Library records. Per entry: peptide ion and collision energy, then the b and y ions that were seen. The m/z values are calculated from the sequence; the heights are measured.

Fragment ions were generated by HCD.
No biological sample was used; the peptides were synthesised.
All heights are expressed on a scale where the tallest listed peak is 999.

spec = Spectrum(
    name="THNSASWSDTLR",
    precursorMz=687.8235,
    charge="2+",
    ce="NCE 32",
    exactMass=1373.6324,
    peaks=[(175.119, 204, "y1"), (239.114, 999, "b2"), (288.203, 48, "y2"), (389.198, 7, "y6++"), (389.251, 185, "y3"), (504.278, 25, "y4"), (511.226, 14, "b5"), (568.770, 7, "y10++"), (591.310, 62, "y5"), (777.389, 90, "y6"), (784.337, 2, "b7"), (864.421, 95, "y7"), (935.458, 104, "y8"), (1022.490, 217, "y9")]
)

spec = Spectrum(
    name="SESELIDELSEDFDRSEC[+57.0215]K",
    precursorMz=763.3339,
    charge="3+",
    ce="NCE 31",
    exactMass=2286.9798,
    peaks=[(147.113, 37, "y1"), (217.082, 999, "b2"), (304.114, 184, "b3"), (307.143, 179, "y2"), (340.163, 25, "y5++"), (433.157, 137, "b4"), (436.186, 7, "y3"), (523.218, 15, "y4"), (528.724, 10, "y8++"), (546.241, 71, "b5"), (593.246, 12, "y9++"), (636.762, 121, "y10++"), (659.325, 8, "b6"), (679.319, 114, "y5"), (693.304, 142, "y11++"), (757.825, 100, "y12++"), (815.339, 378, "y13++"), (871.881, 353, "y14++"), (903.394, 17, "b8"), (928.423, 222, "y15++"), (941.415, 52, "y7"), (992.944, 58, "y16++"), (1036.460, 220, "y17++"), (1056.442, 130, "y8"), (1071.444, 16, "b18++"), (1185.484, 20, "y9"), (1272.516, 153, "y10"), (1385.600, 40, "y11"), (1514.643, 24, "y12"), (1629.670, 37, "y13"), (1765.776, 33, "b15")]
)

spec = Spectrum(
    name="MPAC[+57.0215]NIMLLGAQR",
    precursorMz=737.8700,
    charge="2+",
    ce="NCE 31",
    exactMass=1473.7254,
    peaks=[(175.119, 674, "y1"), (300.138, 645, "b3"), (303.178, 115, "y2"), (374.215, 99, "y3"), (431.236, 470, "y4"), (451.268, 11, "y8++"), (460.168, 100, "b4"), (544.320, 339, "y5"), (574.211, 104, "b5"), (588.305, 35, "y10++"), (657.404, 355, "y6"), (672.350, 340, "y12++"), (687.295, 131, "b6"), (788.445, 999, "y7"), (818.336, 14, "b7"), (901.529, 308, "y8"), (931.420, 11, "b8"), (1015.572, 373, "y9"), (1172.562, 7, "b11"), (1175.602, 360, "y10"), (1246.640, 512, "y11"), (1343.692, 102, "y12")]
)

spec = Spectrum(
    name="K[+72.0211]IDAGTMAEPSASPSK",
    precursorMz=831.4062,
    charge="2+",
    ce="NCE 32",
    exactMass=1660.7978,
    peaks=[(147.113, 199, "y1"), (234.145, 173, "y2"), (314.207, 516, "b2"), (331.198, 281, "y3"), (418.230, 150, "y4"), (429.234, 535, "b3"), (437.219, 86, "y9++"), (489.267, 66, "y5"), (495.234, 43, "b9++"), (500.271, 101, "b4"), (557.293, 131, "b5"), (576.299, 68, "y6"), (581.774, 61, "y12++"), (617.293, 56, "y13++"), (666.311, 14, "b13++"), (673.352, 999, "y7"), (674.806, 20, "y14++"), (731.348, 74, "y15++"), (758.353, 45, "b15++"), (802.394, 360, "y8"), (873.431, 345, "y9"), (1004.472, 136, "y10"), (1086.514, 26, "b10"), (1105.519, 47, "y11"), (1162.541, 249, "y12"), (1233.578, 194, "y13"), (1244.583, 76, "b12"), (1331.615, 12, "b13"), (1348.605, 800, "y14")]
)